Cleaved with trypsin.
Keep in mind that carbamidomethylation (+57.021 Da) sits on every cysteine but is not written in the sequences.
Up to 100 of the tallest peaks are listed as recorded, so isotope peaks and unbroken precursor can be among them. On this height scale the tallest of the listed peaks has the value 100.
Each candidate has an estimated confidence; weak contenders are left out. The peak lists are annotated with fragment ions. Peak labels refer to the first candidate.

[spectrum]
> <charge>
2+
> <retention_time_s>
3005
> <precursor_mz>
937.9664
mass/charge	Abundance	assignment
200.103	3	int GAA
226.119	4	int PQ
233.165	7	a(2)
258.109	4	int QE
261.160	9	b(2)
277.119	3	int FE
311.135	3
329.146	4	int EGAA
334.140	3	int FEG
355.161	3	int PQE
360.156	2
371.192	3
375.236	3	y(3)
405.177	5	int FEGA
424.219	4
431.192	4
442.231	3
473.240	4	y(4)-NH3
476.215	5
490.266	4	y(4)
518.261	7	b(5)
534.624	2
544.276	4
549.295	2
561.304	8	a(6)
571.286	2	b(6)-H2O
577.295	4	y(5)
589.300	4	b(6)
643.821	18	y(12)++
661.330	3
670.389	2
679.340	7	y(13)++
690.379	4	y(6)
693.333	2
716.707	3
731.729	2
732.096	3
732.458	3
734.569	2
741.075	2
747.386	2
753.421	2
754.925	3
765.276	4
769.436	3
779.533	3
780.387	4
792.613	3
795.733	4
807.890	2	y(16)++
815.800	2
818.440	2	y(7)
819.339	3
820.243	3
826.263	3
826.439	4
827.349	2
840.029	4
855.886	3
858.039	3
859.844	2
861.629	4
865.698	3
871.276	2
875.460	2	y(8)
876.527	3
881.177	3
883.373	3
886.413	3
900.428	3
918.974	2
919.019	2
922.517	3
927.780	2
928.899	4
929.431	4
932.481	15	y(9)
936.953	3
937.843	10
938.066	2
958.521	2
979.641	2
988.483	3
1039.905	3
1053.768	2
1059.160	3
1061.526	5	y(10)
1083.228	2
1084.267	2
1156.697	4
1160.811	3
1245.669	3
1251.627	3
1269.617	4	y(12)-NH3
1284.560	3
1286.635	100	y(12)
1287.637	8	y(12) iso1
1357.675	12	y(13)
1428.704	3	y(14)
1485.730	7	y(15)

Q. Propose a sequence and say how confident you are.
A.
1. LFEGAAPQEGGQLSDLSR (confidence 0.99)

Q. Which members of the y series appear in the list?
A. y3, y4, y5, y6, y7, y8, y9, y10, y12, y13, y14, y15 and y16.

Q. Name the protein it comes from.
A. Uncharacterized protein (TGME49_243460, S8FA25), residues 1220 to 1237.

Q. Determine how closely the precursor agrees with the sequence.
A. The computed m/z is 937.9658; the error is therefore +0.7 ppm.

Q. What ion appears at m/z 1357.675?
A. m/z 1357.675 is identified as y(13), representing the last 13 residues (APQEGGQLSDLSR), charge 1+.